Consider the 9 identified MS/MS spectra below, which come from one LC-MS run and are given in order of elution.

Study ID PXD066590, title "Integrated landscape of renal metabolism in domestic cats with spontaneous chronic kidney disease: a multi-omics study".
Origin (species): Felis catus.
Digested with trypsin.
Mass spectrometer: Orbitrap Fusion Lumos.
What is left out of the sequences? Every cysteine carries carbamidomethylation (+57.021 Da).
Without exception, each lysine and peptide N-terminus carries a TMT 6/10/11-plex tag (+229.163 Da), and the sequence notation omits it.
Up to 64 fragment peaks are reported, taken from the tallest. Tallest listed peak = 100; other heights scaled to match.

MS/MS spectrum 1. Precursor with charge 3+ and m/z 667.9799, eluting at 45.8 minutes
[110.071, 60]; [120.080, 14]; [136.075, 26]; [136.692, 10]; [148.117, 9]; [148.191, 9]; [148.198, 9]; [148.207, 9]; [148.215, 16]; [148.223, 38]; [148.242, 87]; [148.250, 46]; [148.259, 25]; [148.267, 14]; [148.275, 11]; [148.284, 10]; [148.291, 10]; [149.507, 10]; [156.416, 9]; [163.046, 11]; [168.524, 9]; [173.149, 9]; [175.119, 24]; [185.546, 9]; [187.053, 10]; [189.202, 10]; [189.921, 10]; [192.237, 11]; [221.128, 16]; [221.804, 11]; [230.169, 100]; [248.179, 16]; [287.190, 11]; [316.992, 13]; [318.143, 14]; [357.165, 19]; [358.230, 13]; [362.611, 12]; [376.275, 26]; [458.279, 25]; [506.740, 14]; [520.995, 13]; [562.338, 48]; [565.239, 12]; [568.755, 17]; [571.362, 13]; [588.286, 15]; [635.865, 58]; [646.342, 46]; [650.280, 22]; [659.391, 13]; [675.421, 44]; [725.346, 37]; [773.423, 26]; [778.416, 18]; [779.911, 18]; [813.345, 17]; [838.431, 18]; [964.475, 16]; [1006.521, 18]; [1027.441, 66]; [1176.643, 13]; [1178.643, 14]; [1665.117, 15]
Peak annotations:
110.071: imm. H
120.080: imm. F
136.075: imm. Y
175.119: y1+
230.169: cleaved tag
588.286: y4+
650.280: b3+
725.346: y5+
813.345: b4+
838.431: y6+
1027.441: b6+
Candidate: MCEYVDHLHEHFR
Est. probability: 99%
Elemental formula: C85[13C]4H129N24[15N]O24S2
Order taken from the database: M1-E3, V5-D6, E10-F12

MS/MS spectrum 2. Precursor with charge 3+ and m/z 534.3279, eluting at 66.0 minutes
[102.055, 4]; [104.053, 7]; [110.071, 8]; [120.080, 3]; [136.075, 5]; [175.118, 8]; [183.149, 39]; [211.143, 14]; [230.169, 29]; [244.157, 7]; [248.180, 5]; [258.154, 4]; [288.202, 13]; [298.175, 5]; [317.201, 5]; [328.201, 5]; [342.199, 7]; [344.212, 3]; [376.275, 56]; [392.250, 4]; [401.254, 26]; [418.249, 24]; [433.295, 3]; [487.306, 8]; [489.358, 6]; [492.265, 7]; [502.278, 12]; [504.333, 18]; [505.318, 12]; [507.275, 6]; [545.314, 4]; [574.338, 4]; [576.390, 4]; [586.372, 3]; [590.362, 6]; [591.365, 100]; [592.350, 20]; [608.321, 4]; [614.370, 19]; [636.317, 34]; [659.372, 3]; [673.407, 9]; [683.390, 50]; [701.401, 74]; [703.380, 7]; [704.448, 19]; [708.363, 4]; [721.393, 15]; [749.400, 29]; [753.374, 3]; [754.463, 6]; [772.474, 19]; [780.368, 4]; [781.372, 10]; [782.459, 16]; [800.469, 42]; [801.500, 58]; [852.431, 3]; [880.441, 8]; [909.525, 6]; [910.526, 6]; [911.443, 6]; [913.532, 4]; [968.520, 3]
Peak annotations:
183.149: internal PI-CO
211.143: internal PI
230.169: cleaved tag
244.157: y2-NH3++
298.175: internal TPV
317.201: b1+
344.212: y4-NH3++
376.275: y1+
392.250: y5-H2O++
401.254: y5++
418.249: b2+
487.306: a3+
504.333: y2+
574.338: y3-NH3+
586.372: a4+
591.365: y3+
614.370: b4+
673.407: a5+
683.390: b5-H2O+
701.401: b5+
704.448: y4+
772.474: a6+
782.459: b6-H2O+
800.469: b6+
801.500: y5+
Candidate: STPVSVPISQK
Est. probability: 99%
Elemental formula: C66[13C]8H127N15[15N]2O21
Order taken from the database: P3-V4

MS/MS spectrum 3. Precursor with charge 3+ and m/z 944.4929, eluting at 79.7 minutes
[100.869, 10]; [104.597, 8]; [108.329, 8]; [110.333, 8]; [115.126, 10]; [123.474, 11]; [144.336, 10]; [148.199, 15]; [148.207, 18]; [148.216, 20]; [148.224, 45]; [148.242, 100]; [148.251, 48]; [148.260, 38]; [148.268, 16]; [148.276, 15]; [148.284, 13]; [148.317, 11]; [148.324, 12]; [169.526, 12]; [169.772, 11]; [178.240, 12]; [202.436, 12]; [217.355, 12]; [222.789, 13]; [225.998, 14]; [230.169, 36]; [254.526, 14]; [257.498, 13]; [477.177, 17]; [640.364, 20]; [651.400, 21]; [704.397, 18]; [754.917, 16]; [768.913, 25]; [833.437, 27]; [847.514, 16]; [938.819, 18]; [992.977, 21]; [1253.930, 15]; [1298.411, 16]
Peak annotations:
230.169: cleaved tag
640.364: b7++
651.400: y3+
704.397: b8++
768.913: b9++
833.437: b10++
847.514: b3+
938.819: parent-NH3+++
992.977: y14++
Candidate: EMKPPTHQEEWEAEFQK
Est. probability: 90%
Elemental formula: C119[13C]12H198N27[15N]3O37S
Order taken from the database: E1-K3, P4-H7, W11-E14, F15-K17

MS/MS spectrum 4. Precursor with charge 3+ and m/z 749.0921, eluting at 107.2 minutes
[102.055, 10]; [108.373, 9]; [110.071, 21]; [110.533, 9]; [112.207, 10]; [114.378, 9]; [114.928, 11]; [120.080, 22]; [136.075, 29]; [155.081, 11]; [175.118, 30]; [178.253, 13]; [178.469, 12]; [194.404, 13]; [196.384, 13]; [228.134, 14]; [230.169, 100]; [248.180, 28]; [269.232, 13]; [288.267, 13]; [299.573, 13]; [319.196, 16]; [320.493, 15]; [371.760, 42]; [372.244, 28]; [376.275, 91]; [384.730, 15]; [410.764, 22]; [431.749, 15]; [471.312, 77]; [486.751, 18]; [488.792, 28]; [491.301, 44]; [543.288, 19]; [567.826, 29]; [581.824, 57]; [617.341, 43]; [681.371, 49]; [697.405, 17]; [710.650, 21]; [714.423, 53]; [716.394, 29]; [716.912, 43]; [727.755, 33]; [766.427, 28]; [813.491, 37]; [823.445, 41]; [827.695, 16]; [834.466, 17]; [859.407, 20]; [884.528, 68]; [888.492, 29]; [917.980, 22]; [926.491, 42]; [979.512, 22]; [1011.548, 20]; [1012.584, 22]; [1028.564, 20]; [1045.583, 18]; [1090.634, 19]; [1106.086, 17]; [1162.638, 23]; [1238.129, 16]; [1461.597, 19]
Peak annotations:
102.055: imm. E
136.075: imm. Y
175.118: y1+
230.169: cleaved tag
488.792: b6++
581.824: b8++
617.341: b9++
681.371: b10++
714.423: y6+
766.427: b12++
813.491: y7+
823.445: b13++
884.528: y8+
1012.584: y9+
1162.638: b8+
Candidate: RVYSLQGEAQAVNVLVNR
Est. probability: 90%
Elemental formula: C95[13C]4H166N29[15N]O29
Order taken from the database: R1-Q6, G7-E8, V14-N17

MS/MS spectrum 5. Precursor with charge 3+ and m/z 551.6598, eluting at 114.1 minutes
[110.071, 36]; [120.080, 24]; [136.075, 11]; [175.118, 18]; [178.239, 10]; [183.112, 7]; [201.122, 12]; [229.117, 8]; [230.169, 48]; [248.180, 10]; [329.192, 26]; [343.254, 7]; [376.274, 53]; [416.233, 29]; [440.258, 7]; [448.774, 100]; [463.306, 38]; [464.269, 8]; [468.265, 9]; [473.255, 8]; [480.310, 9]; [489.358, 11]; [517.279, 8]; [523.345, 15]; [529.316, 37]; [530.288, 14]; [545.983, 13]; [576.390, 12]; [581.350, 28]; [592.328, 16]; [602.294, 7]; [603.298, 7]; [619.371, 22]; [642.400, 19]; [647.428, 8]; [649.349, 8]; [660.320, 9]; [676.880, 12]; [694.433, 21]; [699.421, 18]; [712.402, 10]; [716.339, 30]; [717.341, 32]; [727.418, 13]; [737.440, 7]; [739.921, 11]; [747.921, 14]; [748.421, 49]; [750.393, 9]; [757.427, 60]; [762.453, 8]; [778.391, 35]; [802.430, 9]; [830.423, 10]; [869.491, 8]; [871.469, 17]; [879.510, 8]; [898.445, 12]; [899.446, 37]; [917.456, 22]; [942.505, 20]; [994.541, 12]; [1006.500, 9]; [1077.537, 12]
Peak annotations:
175.118: y1+
230.169: cleaved tag
329.192: y3+
416.233: b2+
440.258: y8-NH3++
448.774: y8++
468.265: y4-NH3+
529.316: b3+
545.983: parent-NH3+++
581.350: y5-NH3+
619.371: y11++
642.400: b4+
676.880: y12++
694.433: y6-NH3+
739.921: b12++
757.427: b5+
871.469: b6+
879.510: y8-NH3+
942.505: b7+
994.541: y9-NH3+
Candidate: ADILDNALLRPGR
Est. probability: 99%
Elemental formula: C69[13C]4H126N21[15N]O21
Order taken from the database: L8-R10, P11-G12

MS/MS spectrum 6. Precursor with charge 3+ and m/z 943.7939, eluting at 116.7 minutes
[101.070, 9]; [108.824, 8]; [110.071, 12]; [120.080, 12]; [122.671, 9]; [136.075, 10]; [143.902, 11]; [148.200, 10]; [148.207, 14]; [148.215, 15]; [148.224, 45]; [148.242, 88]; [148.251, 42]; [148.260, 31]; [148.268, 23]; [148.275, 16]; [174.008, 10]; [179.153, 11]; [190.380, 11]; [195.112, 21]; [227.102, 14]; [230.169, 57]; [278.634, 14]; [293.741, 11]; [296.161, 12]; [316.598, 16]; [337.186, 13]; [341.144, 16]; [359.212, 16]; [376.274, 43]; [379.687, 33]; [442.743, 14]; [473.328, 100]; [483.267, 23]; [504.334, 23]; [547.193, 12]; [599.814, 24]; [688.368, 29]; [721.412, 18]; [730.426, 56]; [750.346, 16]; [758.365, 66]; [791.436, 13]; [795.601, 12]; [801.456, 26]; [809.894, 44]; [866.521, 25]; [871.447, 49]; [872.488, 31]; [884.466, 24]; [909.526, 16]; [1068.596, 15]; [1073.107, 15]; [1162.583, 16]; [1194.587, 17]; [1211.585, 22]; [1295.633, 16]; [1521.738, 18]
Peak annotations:
110.071: imm. H
120.080: imm. F
136.075: imm. Y
230.169: cleaved tag
341.144: internal PEN
359.212: b1+
379.687: b4++
483.267: y4+
758.365: b4+
809.894: y14++
871.447: b5+
1194.587: y10+
1211.585: b8+
1295.633: y11+
1521.738: y13+
Candidate: EHFDLPENPPETFYTNSVPNPR
Est. probability: 90%
Elemental formula: C125[13C]4H186N31[15N]O40
Order taken from the database: H2-D4, P6-N8, P10-E11, F13-V18, P19-R22

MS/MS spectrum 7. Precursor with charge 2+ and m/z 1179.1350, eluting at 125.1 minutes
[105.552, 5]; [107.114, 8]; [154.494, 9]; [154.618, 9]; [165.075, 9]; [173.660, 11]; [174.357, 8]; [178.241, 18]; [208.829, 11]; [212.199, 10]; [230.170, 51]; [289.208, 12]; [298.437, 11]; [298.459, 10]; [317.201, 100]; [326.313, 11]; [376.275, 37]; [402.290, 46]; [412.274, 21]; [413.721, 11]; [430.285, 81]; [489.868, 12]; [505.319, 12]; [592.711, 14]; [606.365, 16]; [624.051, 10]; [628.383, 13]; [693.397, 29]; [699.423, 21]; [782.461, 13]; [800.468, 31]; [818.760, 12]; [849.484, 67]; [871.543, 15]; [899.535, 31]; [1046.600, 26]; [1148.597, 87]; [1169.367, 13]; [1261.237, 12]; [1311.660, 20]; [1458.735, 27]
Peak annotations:
230.170: cleaved tag
289.208: a1+
317.201: b1+
376.275: y1+
402.290: a2+
412.274: b2-H2O+
430.285: b2+
505.319: y2+
606.365: y3+
628.383: b4+
693.397: y4+
699.423: b5+
782.461: b6-H2O+
800.468: b6+
849.484: y6+
871.543: a7+
899.535: b7+
1046.600: b8+
1148.597: y9+
1311.660: y10+
1458.735: y11+
Candidate: SIPTATVFYPSDGVSTEK
Est. probability: 99%
Elemental formula: C101[13C]8H171N21[15N]2O34
Order taken from the database: P3-T4, P10-D12, G13-V14

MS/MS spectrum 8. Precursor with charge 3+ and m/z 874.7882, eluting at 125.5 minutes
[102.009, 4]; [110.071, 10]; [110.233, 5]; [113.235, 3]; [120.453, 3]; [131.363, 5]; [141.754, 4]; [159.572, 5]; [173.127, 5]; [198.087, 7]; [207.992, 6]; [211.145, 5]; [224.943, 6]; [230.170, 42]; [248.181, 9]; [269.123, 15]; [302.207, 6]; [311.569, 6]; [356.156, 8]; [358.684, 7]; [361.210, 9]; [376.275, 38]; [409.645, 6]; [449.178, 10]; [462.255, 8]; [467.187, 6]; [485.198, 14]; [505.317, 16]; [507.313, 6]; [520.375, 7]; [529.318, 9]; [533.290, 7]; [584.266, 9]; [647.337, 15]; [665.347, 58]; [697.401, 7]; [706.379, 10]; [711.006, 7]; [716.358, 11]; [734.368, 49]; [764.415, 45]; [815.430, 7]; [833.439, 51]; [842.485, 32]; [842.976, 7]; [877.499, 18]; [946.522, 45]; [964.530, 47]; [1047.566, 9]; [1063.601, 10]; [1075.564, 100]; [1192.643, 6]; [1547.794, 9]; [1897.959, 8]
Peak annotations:
230.170: cleaved tag
269.123: internal PGN
356.156: internal PGNS
361.210: b1+
376.275: y1+
462.255: b2+
485.198: internal PGNSE
505.317: y2+
533.290: b3+
584.266: internal PGNSEV
647.337: b4+
665.347: y3+
706.379: a5+
716.358: b5-H2O+
734.368: b5+
764.415: y4+
815.430: b6-H2O+
833.439: b6+
877.499: y5+
946.522: b7+
964.530: y6+
1047.566: a8+
1063.601: y7+
1075.564: b8+
1192.643: y8+
1547.794: y12+
Candidate: MTANSVLEPGNSEVSLVCEK
Est. probability: 99%
Elemental formula: C105[13C]8H190N26[15N]2O38S2
Order taken from the database: P9-S12

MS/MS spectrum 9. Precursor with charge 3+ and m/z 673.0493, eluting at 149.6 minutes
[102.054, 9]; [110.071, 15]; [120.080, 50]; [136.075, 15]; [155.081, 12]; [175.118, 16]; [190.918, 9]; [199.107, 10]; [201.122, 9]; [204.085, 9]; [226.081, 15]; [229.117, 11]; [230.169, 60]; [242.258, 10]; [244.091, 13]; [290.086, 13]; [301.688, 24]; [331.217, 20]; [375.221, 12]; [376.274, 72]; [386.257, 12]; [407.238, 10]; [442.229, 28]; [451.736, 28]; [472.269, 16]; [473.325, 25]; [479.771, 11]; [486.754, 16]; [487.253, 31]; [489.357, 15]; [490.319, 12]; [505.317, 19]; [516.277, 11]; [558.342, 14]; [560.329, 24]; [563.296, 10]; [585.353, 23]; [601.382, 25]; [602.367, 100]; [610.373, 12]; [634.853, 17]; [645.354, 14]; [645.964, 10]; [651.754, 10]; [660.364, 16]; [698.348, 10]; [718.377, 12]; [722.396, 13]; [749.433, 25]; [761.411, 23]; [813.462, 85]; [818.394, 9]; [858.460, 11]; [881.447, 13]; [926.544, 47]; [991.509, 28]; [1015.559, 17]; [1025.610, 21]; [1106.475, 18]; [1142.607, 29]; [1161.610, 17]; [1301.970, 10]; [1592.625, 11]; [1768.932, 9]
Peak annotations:
102.054: imm. E
120.080: imm. F
230.169: cleaved tag
301.688: y3++
375.221: y4++
376.274: y1+
442.229: internal DLVN
472.269: b2+
505.317: y2+
585.353: b3+
602.367: y3+
749.433: y4+
813.462: b5+
926.544: b6+
1025.610: b7+
Candidate: QNILDLVNEFPEK
Est. probability: 99%
Elemental formula: C86[13C]8H151N19[15N]2O27
Order taken from the database: Q1-N2, L4-D5, N8-E9